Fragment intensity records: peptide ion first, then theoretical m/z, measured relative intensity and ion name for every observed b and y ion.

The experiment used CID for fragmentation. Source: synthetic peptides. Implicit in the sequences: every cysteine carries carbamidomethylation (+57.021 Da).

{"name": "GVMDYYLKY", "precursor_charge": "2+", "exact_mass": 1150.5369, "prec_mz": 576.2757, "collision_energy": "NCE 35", "mz": [182.0812,288.1376,310.1761,403.1646,423.2602,485.7388,498.2308,547.7650,566.2279,586.3235,729.2913,749.3868,842.3753,864.4138,970.4703,995.4543], "intensity": [310,20,310,70,100,320,470,50,90,100,120,110,580,180,1000,330], "assignment": ["y1","b3","y2","b4","y3","b8(2+)","y7(2+)","y8(2+)","b5","y4","b6","y5","b7","y6","b8","y7"]}

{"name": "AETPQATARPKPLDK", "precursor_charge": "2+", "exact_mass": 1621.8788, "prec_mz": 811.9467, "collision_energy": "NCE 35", "mz": [262.1397,302.1347,472.2766,598.2831,661.3830,681.3804,697.4243,699.3308,711.9068,738.8939,770.3679,776.4281,853.5254,924.5625,926.4690,1025.6102,1096.6473,1151.6167,1224.7059,1321.7587,1361.7535,1476.7805], "intensity": [10,20,150,30,450,30,80,10,480,1000,10,20,20,30,100,70,60,260,10,40,10,20], "assignment": ["y2","b3","y4","b6","y12(2+)","b13(2+)","y6","b7","y13(2+)","b14(2+)","b8","y14(2+)","y7","y8","b9","y9","y10","b11","y11","y12","b13","b14"]}

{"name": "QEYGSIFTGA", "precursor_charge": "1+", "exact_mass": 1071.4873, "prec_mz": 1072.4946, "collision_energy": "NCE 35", "mz": [395.1925,421.1718,478.1932,508.2766,565.2253,595.3086,652.3301,678.3093,815.3934,825.3777,926.4254,944.4360,983.4469], "intensity": [156,44,67,89,111,89,244,533,1000,511,867,67,689], "assignment": ["y4","b3","b4","y5","b5","y6","y7","b6","y8","b7","b8","y9","b9"]}

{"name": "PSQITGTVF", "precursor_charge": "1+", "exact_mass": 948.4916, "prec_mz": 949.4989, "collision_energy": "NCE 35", "mz": [313.1506,426.2347,524.2715,527.2824,584.3038,637.3555,685.3515,765.4141,784.4199], "intensity": [132,316,53,158,105,53,263,79,1000], "assignment": ["b3","b4","y5","b5","b6","y6","b7","y7","b8"]}

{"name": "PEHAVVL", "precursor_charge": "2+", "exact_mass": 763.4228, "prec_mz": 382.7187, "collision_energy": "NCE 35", "mz": [132.1019,231.1703,267.6372,317.1714,330.2387,364.1616,401.2758,435.1987,534.2671,633.3355], "intensity": [240,500,110,1000,20,120,30,70,910,820], "assignment": ["y1","y2","b5(2+)","b6(2+)","y3","b3","y4","b4","b5","b6"]}

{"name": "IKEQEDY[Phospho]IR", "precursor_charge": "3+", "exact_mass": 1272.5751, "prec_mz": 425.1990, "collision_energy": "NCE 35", "mz": [175.1190,186.1181,242.1863,250.1474,288.2030,314.6687,323.6335,371.2289,372.1821,388.1548,452.1840,493.6970,499.2875,516.7053,531.2327,580.7528,628.3301,646.2596,775.3022], "intensity": [50,10,50,50,100,50,50,40,110,80,10,30,60,100,160,1000,20,150,20], "assignment": ["y1","b3(2+)","b2","b4(2+)","y2","b5(2+)","y4(2+)","b3","b6(2+)","y5(2+)","y6(2+)","b7(2+)","b4","y7(2+)","y3","y8(2+)","b5","y4","y5"]}

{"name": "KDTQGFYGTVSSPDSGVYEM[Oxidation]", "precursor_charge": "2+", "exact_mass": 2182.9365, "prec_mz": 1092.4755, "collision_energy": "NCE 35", "mz": [458.1591,473.2354,530.2569,557.2276,614.2490,677.3253,701.2811,816.3080,840.3887,863.8996,897.4101,913.3608,945.4312,998.4578,1000.3928,1009.9525,1097.5262,1184.5582,1186.4933,1271.5902,1287.5409,1344.5624,1483.6699,1507.6257,1570.7020,1627.7235,1654.6941,1711.7156,1726.7919,1889.8552], "intensity": [170,10,10,30,30,140,110,10,260,20,70,1000,30,200,530,200,80,370,160,710,50,220,130,170,80,30,20,40,310,120], "assignment": ["y3","b4","b5","y4","y5","b6","y6","y7","b7","b17(2+)","b8","y8","b18(2+)","b9","y9","b19(2+)","b10","b11","y11","b12","y12","y13","b14","y14","b15","b16","y15","y16","b17","b18"]}

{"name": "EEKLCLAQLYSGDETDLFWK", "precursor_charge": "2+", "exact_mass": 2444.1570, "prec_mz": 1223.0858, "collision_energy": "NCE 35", "mz": [480.2605,500.2715,593.3446,624.8183,660.3021,668.3343,680.8064,708.3715,737.3484,754.3585,773.3862,801.3777,809.4192,844.4233,869.4036,893.4384,926.9171,938.4618,972.4819,973.4537,983.4592,1029.9957,1053.4888,1056.9933,1085.5659,1094.0432,1110.5103,1150.0330,1158.5645,1197.5422,1248.6293,1335.6613,1360.6056,1392.6827,1473.6897,1507.7097,1601.7482,1636.7523,1672.7853,1737.8000,1785.8694,1852.8269,1945.9000,1965.9110], "intensity": [237,102,508,51,68,34,51,85,34,85,136,34,186,169,34,85,51,441,153,153,51,17,153,220,237,271,542,203,390,831,186,119,1000,51,593,119,373,119,373,51,186,203,203,51], "assignment": ["y3","b4","y4","b10(2+)","b5","b11(2+)","y11(2+)","y5","y12(2+)","b13(2+)","b6","y13(2+)","y6","b7","b15(2+)","y15(2+)","b16(2+)","y7","b8","y16(2+)","b17(2+)","y17(2+)","y8","b18(2+)","b9","y18(2+)","y9","b19(2+)","y19(2+)","y10","b10","b11","y11","b12","y12","b13","y13","b14","y14","b15","y15","b16","y16","b17"]}

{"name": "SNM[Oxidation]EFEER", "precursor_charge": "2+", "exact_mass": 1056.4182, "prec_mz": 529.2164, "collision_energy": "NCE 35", "mz": [175.1190,202.0822,304.1616,349.1176,428.6789,433.2041,478.1602,485.7004,580.2725,625.2286,709.3151,754.2712,856.3505,883.3138], "intensity": [120,230,480,150,1000,610,210,210,790,150,830,140,780,70], "assignment": ["y1","b2","y2","b3","y6(2+)","y3","b4","y7(2+)","y4","b5","y5","b6","y6","b7"]}

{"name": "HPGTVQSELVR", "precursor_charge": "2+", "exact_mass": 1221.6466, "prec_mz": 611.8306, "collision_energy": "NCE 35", "mz": [235.1190,274.1874,543.3011,603.3461,731.4046,931.5208,988.5422,1085.5950], "intensity": [120,20,440,1000,20,20,230,30], "assignment": ["b2","y2","y10(2+)","y5","y6","y8","y9","y10"]}

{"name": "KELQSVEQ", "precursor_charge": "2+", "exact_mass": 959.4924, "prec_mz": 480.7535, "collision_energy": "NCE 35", "mz": [147.0764,258.1448,276.1190,371.2289,375.1874,407.7189,462.2195,499.2875,586.3195,590.2780,685.3879,703.3621,814.4305], "intensity": [230,480,340,190,90,60,590,480,120,160,860,80,1000], "assignment": ["y1","b2","y2","b3","y3","b7(2+)","y4","b4","b5","y5","b6","y6","b7"]}